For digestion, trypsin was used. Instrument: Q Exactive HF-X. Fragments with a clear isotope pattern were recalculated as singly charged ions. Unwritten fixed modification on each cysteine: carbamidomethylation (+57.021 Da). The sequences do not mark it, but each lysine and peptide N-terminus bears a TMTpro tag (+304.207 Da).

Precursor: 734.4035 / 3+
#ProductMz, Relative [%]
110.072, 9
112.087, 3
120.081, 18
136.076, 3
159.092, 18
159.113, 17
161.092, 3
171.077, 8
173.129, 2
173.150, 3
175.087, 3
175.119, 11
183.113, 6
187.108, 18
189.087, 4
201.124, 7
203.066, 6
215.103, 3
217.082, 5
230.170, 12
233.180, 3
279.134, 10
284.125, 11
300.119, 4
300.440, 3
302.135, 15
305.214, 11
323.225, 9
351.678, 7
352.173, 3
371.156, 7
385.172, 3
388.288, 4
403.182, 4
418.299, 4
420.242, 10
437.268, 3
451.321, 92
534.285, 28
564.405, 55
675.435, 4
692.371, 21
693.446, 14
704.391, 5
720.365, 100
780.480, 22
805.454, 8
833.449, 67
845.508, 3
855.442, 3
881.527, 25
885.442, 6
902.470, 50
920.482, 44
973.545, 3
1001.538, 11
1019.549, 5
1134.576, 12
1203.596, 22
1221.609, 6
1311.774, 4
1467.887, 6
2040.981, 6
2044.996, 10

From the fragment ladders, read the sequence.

The precursor ion (m/z 734.4035, charge 3+) has a neutral mass of 2200.189 Da.

From the C-terminus, the y series, with water plus one proton (19.018) as its origin:
y1 451.321: +432.303 = K(+304.21)
y2 564.405: +113.084 = L/I
y3 693.446: +129.041 = E
y4 780.480: +87.034 = S
y5 881.527: +101.047 = T
From the end of the y ladder to the whole peptide (MH+): 1319.67 = a gap that this step does not resolve

b series, read from the N-terminus, beginning at a proton (1.007):
b1 420.242: +419.235 = D with the terminal +304.21
b2 534.285: +114.043 = N
b3 720.365: +186.080 = W
b4 833.449: +113.084 = L/I
b5 920.482: +87.033 = S
b6 1019.549: +99.067 = V
b7 1134.576: +115.027 = D
b8 1221.609: +87.033 = S

Across the two ladders, b 1221.609 to the complement of y 881.527: 99.07 = V

The matched sequence, DNWISVDSVTSEIK, has a theoretical mass of 2200.187 Da. The mass differences alone cannot distinguish L from I.

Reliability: 0.99
Ions assigned: 451.32 y1 | 564.41 y2 | 693.45 y3 | 780.48 y4 | 881.53 y5 | 420.24 b1 | 534.29 b2 | 720.37 b3 | 833.45 b4 | 920.48 b5 | 1019.55 b6 | 1134.58 b7 | 1221.61 b8 | 675.44 y3-H2O | 902.47 b5-H2O | 1001.54 b6-H2O | 1203.60 b8-H2O | 692.37 a3 | 805.45 a4 | 159.11 int(SV-CO) | 161.09 int(TS-CO) | 171.08 int(TS-H2O) | 173.13 int(IS-CO) | 183.11 int(IS-H2O) | 187.11 int(SV) | 189.09 int(TS) | 201.12 int(IS) | 203.07 int(DS) | 215.10 int(VD) | 217.08 int(SE) | 284.13 int(SVD-H2O) | 302.14 int(SVD) | 403.18 int(DSVT) | 159.09 imm W | 305.21 tag ion